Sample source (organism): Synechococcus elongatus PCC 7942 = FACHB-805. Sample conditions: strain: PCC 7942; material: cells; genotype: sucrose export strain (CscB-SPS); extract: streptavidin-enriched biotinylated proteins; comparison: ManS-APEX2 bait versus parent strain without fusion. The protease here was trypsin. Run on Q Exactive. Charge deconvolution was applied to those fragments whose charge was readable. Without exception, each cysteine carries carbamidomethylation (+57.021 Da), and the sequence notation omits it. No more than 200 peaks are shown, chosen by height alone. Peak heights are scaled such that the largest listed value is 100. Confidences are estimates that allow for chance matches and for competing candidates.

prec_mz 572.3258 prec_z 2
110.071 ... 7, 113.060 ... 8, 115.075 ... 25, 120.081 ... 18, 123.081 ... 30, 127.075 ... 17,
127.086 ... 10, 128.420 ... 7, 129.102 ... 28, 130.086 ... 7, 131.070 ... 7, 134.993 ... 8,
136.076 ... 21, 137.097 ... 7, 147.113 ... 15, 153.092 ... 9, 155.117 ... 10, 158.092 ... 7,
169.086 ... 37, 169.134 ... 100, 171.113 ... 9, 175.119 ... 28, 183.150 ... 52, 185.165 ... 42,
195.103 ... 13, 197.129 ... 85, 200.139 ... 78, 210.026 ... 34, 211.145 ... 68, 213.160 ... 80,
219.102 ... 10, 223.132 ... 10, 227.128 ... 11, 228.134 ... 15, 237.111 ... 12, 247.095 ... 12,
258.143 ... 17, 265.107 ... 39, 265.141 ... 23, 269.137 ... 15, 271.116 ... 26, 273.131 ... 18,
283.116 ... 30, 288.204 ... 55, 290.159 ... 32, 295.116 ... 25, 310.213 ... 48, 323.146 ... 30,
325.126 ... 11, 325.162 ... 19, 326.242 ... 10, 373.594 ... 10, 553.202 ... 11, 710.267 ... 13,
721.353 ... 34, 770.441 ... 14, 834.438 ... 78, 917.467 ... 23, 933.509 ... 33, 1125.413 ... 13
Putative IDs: {"LPVLGEM(ox)IQK": 0.90}
PTMs: oxidation on M7
Precursor mass error: +0.1 ppm
Matched intensity: 25%
Order taken from the database: L1-P2, G5-Q9
Assigned peaks:
y1-18	129.10
y1-17	130.09
y1	147.11
a2	183.15
b2	211.15
y2-17	258.14
b3	310.21
y6	721.35
y7-64	770.44
y7	834.44
y8	933.51